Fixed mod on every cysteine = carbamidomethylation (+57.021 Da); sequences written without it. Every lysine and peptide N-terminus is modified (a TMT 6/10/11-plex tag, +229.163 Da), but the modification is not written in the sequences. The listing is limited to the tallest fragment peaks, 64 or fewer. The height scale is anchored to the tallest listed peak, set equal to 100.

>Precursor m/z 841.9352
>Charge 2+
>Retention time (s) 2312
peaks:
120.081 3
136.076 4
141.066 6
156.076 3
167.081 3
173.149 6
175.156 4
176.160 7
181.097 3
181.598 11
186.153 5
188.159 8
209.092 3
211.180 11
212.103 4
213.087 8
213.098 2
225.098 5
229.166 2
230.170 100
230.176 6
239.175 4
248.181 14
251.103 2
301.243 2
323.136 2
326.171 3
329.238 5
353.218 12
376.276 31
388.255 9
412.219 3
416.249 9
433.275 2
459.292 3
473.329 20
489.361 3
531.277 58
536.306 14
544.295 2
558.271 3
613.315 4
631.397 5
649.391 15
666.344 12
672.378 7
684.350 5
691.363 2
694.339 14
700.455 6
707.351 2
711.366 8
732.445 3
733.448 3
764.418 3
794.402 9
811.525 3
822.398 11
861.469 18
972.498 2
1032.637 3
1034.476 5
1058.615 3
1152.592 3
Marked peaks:
y1	376.276
y2	536.306
y3	649.391
y4	764.418
y5	861.469
y7	1152.592
b1	416.249
b2	531.277
b3	694.339
b4	822.398
b6	1034.476
y6-17	972.498
a1	388.255
a3	666.344
a4	794.402
int PDI	326.171
immonium Y	136.076
whole tag	230.170
Best match: WDYQPDICK [secure, 99%]
PTMs: only the fixed ones; Monoisotopic mass: 1681.8540 Da; Precursor error: +1.1 ppm; Explained intensity: 58%; Cleavages seen: 8 of 8; Order not shown by the fragments: none

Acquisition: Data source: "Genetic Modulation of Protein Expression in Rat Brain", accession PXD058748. The sample was obtained from Rattus norvegicus. Conditions of this sample: material: whole brain. The protease here was trypsin. How were the spectra acquired? On Orbitrap Fusion, using HCD.